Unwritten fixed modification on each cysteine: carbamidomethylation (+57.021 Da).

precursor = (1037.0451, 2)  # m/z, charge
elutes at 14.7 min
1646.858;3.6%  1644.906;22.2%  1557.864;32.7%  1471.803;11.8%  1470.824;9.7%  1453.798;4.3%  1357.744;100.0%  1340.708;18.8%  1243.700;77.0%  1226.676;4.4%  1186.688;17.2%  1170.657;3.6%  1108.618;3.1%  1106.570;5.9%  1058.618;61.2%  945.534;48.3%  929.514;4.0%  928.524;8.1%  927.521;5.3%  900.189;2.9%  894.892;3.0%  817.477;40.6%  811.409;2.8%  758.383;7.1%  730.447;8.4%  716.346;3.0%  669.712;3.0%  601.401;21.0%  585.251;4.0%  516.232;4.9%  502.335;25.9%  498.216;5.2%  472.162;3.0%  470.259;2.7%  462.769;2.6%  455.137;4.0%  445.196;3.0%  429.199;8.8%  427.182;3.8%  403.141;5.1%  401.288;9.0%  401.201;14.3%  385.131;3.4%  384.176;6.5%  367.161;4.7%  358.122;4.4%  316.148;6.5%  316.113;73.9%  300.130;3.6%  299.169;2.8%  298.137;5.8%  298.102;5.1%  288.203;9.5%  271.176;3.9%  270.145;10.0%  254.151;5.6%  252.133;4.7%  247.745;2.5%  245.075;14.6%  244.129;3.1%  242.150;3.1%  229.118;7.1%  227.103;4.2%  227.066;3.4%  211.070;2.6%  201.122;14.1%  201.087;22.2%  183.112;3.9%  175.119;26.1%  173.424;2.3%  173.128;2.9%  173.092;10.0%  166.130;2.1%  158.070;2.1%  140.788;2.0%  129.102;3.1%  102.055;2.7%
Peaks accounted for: 175.12 y1, 288.20 y2, 401.29 y3, 502.34 y4, 601.40 y5, 730.45 y6, 817.48 y7, 945.53 y8, 1058.62 y9, 1186.69 y10, 1243.70 y11, 1357.74 y12, 1470.82 y13, 1557.86 y14, 1644.91 y15, 201.09 b2, 316.11 b3, 429.20 b4, 516.23 b5, 716.35 b7, 271.18 y2-NH3, 927.52 y8-H2O, 928.52 y8-NH3, 1226.68 y11-NH3, 1340.71 y12-NH3, 1453.80 y13-NH3, 298.10 b3-H2O, 498.22 b5-H2O, 585.25 b6-H2O, 173.09 a2, 401.20 a4, 173.13 int LS-CO, 183.11 int LS-H2O, 201.12 int LS, 227.07 int ED-H2O, 229.12 int DL, 242.15 int QL, 245.08 int ED, 298.14 int DLS-H2O, 299.17 int GQL, 300.13 int NGQ, 316.15 int DLS, 445.20 int EDLS, 102.06 E immonium
Likeliest peptide: AEDLSSLNGQLQSEVTLLR (99%)
Precursor error: +0.3 ppm; Explained intensity: 85%; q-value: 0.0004; Neutral mass: 2072.076 Da; Residues whose order the peaks leave open: A1-E2

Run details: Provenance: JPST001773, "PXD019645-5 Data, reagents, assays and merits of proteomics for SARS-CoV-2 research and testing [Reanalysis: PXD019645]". Enzyme used for proteolysis: trypsin. The measurements were made on Orbitrap Fusion Lumos.